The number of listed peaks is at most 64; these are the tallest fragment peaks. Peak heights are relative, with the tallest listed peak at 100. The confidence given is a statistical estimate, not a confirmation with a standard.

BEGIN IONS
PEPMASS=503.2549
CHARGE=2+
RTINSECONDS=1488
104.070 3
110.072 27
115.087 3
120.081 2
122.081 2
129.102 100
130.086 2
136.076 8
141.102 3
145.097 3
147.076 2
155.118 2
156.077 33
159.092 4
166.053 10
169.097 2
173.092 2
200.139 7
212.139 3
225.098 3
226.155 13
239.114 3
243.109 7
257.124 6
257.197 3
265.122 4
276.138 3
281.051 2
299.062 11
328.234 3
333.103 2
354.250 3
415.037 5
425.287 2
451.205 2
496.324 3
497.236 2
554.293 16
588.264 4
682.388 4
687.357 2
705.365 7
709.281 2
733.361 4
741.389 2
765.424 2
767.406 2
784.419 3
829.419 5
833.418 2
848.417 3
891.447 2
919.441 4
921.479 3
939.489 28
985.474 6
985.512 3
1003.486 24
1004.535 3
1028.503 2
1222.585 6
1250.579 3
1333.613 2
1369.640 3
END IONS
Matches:
1) TAKSPQQVM(ox) | toss-up
Precursor neutral mass: 1004.495 Da
Fragment matches: 166.053 y1 | 265.122 y2 | 145.097 a2 | 741.389 b7 | 833.418 y7 | 173.092 b2
Another precursor seems to contribute: SSM(ox)KPTLSH/2 at m/z 502.25, with 156.077 y1 | 243.109 y2 | 554.293 y5 | 682.388 y6 | 829.419 y7 | 848.417 b8

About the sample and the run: The study's record names Homo sapiens and Human immunodeficiency virus 1. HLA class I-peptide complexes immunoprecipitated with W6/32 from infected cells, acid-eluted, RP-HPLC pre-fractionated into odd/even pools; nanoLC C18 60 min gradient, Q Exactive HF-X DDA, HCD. There was no protease digestion in this experiment.